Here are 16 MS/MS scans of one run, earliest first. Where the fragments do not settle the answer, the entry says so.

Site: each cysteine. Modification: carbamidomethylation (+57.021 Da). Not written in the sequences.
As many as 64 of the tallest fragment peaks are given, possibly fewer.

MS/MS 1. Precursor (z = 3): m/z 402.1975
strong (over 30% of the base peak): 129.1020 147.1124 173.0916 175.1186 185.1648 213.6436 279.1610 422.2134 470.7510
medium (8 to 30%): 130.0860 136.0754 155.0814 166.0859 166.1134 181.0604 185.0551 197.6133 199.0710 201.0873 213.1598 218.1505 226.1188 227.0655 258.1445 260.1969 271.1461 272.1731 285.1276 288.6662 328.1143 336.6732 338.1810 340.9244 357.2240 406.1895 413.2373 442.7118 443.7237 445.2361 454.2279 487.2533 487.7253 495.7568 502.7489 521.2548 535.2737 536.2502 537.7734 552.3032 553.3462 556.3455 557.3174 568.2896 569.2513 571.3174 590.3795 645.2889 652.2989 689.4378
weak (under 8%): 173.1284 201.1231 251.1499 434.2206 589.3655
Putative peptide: none found

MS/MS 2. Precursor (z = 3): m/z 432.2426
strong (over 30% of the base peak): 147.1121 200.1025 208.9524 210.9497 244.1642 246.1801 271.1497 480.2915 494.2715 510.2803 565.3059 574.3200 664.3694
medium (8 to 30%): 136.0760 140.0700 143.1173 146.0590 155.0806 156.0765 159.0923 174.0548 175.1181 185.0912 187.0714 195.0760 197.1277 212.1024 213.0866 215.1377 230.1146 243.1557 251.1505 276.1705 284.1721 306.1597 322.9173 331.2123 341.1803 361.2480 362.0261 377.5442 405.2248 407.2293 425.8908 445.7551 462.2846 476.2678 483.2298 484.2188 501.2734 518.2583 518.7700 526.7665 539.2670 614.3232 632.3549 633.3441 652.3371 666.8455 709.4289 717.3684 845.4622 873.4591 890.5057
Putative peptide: FKETERPFIK - 70%
What each peak is: 147.1121: y1, 276.1705: b2, 445.7551: y7++, 501.2734: y8-H2O++, 510.2803: y8++, 518.2583: b8++, 574.3200: y9++, 890.5057: y7

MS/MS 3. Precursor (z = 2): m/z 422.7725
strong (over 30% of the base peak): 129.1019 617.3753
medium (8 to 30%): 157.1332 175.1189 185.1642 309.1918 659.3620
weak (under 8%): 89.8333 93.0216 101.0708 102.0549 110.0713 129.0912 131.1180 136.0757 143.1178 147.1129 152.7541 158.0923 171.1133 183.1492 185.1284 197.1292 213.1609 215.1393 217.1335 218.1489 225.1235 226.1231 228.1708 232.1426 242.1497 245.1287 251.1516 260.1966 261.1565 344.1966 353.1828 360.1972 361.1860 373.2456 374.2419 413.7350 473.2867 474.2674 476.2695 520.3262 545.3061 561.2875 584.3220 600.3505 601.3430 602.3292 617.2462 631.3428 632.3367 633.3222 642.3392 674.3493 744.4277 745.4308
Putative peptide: not identified

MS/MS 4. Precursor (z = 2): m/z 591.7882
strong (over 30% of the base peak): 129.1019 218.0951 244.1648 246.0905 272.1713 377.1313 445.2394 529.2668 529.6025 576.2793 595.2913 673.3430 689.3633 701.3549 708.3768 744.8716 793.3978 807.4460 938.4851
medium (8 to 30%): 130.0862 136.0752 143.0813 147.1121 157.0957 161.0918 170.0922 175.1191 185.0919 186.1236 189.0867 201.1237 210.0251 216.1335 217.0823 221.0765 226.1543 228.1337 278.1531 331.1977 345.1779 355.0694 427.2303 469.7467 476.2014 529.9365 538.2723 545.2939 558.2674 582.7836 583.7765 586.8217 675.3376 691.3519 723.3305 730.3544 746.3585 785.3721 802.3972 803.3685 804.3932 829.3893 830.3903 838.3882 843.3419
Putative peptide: unknown

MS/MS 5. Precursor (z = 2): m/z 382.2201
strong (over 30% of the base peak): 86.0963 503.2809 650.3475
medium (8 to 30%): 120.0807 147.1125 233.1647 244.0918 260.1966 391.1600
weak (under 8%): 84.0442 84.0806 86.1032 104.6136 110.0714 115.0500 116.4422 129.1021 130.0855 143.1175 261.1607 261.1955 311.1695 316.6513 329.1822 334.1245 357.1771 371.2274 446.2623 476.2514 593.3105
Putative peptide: IFGGEIK - 85%
Mods: none
Formula: C36H58N8O10
Matched intensity: 90%
What each peak is: 84.0442: immonium E-H2O, 84.0806: immonium K-NH3, 86.0963: immonium L/I, 115.0500: int(GG), 120.0807: immonium F, 129.1021: y1-H2O, 130.0855: y1-NH3, 147.1125: y1, 233.1647: a2, 244.0918: int(GGE), 260.1966: y2, 261.1607: b2, 357.1771: int(GGEI), 371.2274: y3-H2O, 391.1600: int(FGGE), 446.2623: y4, 503.2809: y5, 650.3475: y6

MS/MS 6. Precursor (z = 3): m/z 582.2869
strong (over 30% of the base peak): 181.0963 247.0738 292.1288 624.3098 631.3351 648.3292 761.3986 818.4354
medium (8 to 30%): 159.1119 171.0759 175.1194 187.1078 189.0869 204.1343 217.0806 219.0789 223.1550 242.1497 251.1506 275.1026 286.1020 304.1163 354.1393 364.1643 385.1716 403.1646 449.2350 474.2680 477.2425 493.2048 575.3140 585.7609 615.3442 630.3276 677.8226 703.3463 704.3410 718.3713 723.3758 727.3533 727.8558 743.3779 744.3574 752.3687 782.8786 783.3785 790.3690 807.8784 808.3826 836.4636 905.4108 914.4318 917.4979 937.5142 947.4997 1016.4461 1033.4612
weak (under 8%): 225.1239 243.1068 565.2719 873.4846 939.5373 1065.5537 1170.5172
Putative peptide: YQVAIHQDSPIECGK - 90%
Mods: only the fixed ones
Formula: C75H117N21O25S
Matched intensity: 27%
What each peak is: 187.1078: y2-NH3, 204.1343: y2, 275.1026: b2-NH3, 292.1288: b2, 364.1643: y3, 493.2048: y4, 575.3140: b5, 585.7609: y10++, 677.8226: y12++, 703.3463: y6, 727.3533: y13++, 727.8558: y13++ isotope, 782.8786: y14-NH3++, 783.3785: y14-NH3++ isotope, 790.3690: y7, 905.4108: y8, 1016.4461: y9-NH3, 1033.4612: y9, 1170.5172: y10
Likely co-fragmented peptide: DMVGIAQTGSGK [z=2] - 247.0738: b2, 403.1646: b4, 449.2350: y5, 648.3292: y7, 818.4354: y9, 917.4979: y10

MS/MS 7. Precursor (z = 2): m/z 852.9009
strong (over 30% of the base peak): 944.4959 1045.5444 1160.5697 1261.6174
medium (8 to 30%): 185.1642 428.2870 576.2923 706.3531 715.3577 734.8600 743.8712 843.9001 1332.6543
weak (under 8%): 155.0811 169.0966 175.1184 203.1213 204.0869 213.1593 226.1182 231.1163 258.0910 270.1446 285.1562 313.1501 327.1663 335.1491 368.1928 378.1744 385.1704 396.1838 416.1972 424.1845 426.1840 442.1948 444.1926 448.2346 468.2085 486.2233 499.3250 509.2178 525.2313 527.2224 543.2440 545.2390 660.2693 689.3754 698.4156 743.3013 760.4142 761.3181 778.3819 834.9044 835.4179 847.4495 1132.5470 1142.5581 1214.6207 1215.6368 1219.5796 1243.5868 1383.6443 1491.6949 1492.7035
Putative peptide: not identified

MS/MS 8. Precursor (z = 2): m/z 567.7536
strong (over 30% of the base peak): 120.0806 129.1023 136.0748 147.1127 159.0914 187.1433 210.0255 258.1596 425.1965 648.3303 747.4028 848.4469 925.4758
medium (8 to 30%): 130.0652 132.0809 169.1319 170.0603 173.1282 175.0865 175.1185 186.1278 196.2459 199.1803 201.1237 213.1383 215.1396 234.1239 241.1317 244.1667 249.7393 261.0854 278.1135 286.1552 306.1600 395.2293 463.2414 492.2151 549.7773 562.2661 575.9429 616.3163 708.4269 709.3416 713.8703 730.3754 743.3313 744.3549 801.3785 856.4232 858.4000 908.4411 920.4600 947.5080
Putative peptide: none found

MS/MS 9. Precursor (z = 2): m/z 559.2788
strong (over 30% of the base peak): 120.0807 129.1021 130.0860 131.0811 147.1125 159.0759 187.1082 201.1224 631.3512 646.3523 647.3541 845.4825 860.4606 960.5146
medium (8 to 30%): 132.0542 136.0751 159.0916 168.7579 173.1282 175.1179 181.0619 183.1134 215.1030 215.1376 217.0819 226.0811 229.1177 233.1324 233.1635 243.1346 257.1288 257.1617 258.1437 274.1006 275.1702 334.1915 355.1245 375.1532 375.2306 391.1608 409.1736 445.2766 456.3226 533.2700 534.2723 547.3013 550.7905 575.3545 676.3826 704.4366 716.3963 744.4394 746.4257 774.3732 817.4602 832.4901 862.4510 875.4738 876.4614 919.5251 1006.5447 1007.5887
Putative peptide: not identified
Some peaks fit a peptide that may have been co-isolated: SADTLWGIQK [z=2] - 147.1125: y1, 159.0759: b2, 275.1702: y2, 375.1532: b4, 445.2766: y4, 744.4394: y6, 845.4825: y7, 960.5146: y8

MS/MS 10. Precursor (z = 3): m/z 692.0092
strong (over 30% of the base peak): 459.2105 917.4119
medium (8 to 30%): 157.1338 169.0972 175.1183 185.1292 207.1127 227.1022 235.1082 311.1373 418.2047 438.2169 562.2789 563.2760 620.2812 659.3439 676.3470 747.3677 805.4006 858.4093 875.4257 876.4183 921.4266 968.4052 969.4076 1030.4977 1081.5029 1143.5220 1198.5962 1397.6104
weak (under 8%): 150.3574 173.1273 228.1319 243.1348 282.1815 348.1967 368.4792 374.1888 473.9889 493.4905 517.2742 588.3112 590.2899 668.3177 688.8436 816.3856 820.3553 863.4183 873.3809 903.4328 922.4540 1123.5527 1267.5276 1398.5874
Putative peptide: unassigned
Some peaks fit a peptide that may have been co-isolated: AYLQEAAQPALPEACSTPR [z=3] - 175.1183: y1, 235.1082: b2, 620.2812: y5, 747.3677: b7, 875.4257: b8, 917.4119: y8, 1030.4977: y9, 1198.5962: y11

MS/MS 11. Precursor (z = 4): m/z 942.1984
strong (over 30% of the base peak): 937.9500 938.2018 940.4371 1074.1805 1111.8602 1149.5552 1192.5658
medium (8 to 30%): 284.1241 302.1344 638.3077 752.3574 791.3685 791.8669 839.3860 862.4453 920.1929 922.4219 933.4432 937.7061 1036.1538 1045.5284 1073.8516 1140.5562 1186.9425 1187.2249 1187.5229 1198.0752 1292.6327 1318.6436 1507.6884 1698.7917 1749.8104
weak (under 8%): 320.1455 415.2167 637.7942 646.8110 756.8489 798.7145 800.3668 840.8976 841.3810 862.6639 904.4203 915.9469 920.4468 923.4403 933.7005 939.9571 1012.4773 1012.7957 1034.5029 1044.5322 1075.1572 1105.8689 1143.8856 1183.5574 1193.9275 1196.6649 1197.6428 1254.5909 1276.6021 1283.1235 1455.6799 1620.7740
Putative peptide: unidentified

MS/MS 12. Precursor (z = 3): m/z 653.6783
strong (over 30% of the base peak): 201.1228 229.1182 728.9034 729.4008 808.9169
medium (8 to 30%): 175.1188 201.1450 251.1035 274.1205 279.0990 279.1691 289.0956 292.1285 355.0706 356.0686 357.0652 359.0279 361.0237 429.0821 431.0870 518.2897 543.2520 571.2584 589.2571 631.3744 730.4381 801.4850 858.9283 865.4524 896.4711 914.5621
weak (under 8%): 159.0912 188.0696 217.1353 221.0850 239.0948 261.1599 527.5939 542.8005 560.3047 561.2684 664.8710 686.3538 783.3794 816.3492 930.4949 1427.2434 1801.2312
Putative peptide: no confident match

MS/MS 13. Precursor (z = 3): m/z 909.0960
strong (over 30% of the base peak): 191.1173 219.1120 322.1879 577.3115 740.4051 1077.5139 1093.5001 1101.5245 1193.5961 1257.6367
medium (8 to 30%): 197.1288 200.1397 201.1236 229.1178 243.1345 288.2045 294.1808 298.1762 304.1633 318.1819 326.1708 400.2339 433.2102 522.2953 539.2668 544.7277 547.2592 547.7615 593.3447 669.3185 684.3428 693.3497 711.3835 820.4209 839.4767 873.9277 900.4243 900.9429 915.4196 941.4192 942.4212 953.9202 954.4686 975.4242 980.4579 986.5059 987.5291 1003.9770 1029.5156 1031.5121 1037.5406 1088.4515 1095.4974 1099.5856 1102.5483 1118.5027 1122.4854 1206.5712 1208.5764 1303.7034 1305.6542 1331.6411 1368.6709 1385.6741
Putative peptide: no reliable match
Some peaks fit a peptide that may have been co-isolated: FGVEQGVDM[Oxidation]VFASFIR [z=2] - 288.2045: y2, 304.1633: b3, 433.2102: b4, 593.3447: y5, 740.4051: y6, 839.4767: y7, 986.5059: y8, 1257.6367: y11

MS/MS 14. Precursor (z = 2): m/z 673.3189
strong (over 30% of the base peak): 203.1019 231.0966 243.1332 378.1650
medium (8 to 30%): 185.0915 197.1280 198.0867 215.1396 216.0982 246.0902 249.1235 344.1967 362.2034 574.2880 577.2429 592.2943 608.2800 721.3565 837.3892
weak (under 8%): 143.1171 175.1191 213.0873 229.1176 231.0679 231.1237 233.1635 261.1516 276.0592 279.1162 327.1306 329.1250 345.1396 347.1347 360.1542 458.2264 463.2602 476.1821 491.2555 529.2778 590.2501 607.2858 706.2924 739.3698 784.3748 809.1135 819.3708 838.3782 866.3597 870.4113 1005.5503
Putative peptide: none found

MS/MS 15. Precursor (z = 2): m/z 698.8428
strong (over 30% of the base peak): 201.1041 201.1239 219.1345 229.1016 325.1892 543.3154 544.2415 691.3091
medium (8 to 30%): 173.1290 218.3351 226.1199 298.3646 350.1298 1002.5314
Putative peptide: no confident match

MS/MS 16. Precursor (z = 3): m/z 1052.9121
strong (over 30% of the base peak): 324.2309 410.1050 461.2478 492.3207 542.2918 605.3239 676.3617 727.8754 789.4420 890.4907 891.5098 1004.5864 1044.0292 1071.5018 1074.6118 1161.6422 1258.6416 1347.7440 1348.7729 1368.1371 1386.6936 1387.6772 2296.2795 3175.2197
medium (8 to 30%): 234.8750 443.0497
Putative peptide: no reliable match

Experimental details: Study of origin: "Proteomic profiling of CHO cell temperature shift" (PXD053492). Origin (species): Cricetulus griseus. Conditions of this sample: strain: CHO-K1 (monoclonal antibody producing); material: cells; medium: SFM-II; treatment: 37 °C (no shift). Enzyme: trypsin. Mass spectrometer Orbitrap Eclipse, fragmentation HCD.